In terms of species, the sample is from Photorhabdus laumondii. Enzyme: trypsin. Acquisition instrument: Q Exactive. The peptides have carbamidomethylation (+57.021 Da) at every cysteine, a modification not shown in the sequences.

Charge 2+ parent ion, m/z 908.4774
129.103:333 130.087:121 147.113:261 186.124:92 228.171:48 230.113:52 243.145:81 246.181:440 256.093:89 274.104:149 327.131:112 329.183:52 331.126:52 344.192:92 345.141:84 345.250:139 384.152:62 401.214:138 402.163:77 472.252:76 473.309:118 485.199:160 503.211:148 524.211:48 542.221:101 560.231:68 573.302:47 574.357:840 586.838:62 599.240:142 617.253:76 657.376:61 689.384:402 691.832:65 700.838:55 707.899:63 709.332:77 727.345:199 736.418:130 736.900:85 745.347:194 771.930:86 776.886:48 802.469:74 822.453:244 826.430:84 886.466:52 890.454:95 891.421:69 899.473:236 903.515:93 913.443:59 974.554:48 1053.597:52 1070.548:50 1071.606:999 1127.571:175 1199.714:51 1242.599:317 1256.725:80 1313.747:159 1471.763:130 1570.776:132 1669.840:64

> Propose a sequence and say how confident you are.
GDTAGTGGKPATLN(deam)TGAVVK, probability 99%

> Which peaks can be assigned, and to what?
y11 1071.606, y6 574.357, y2 246.181, y7 689.384, y1-H2O 129.103, b14 1242.599, y1 147.113, y18^2+ 822.453, prec-H2O^2+ 899.473, b9-H2O 727.345, b9 745.347, b13 1127.571, b6-H2O 485.199, y14 1313.747, b3 274.104, b6 503.211, b8-H2O 599.240, y3 345.250, b18 1570.776, y16^2+ 736.418, y1-NH3 130.087, y5 473.309, b4-H2O 327.131, b7-H2O 542.221, y9 903.515, int. GK 186.124, int. TGGK 344.192, b3-H2O 256.093, y17^2+ 771.930, b4 345.141, int. GGK 243.145, y13 1256.725, b5 402.163, b8 617.253, y8 802.469, b7 560.231, b16-H2O^2+ 691.832, b19 1669.840, y15^2+ 707.899, b5-H2O 384.152, y14^2+ 657.376, b11 913.443, b16^2+ 700.838, int. TGAV 329.183, int. TAG 230.113, y11-H2O 1053.597, y10 974.554, b18-H2O^2+ 776.886, y2-H2O 228.171

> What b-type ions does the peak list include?
b3, b4, b5, b6, b7, b8, b9, b11, b13, b14, b16, b18 and b19.